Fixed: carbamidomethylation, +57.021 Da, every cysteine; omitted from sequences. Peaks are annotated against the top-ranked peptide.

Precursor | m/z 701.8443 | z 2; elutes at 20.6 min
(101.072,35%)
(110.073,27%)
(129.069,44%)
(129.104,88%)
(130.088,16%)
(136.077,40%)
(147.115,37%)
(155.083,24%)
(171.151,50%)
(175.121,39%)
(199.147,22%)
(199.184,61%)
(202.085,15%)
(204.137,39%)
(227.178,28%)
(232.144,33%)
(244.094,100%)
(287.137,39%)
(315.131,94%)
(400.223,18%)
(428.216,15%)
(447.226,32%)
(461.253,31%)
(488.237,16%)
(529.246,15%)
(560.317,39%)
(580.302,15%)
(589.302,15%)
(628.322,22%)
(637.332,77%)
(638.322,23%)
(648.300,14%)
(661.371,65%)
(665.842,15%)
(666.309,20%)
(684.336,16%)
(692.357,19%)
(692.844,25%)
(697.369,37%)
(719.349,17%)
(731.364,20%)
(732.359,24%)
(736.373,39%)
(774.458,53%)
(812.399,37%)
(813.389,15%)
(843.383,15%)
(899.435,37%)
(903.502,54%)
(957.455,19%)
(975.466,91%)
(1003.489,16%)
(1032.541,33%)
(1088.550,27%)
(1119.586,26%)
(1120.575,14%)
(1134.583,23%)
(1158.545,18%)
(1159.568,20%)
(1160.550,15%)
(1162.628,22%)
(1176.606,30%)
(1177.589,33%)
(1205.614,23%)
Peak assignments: a2 (101.072); immonium H (110.073); b2 (129.069); y1-H2O (129.104); y1-NH3 (130.088); immonium Y (136.077); y1 (147.115); y2 (204.137); b3 (244.094); a4 (287.137); b4 (315.131); a5 (400.223); b5 (428.216); y4 (447.226); y8++ (488.237); int IYDH (529.246); y5 (560.317); y10++ (580.302); prec-H2O++ (692.844); y6 (697.369); y7 (812.399); b8 (843.383); y8-H2O (957.455); y8 (975.466); y9 (1088.550); y10 (1159.568)
Rank 1: GADAIYDHINEGK, probability 0.99
Mods: none | Calculated mass: 1401.6525 Da | Error: +15.4 ppm | Bond coverage: 10 of 12 | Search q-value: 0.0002 | From protein: Cytochrome b-c1 complex subunit 9 (UQCR10, Q9UDW1) | Observed mass: 1401.674 Da | Order not fixed by the main ion series: G1-A2, N10-E11

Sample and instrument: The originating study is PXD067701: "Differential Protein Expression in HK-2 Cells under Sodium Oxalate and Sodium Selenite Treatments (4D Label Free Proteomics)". Taxon: Homo sapiens. The sample: strain: HK-2; material: cells. Protease used: trypsin. Instrument = Q Exactive; fragmentation = HCD.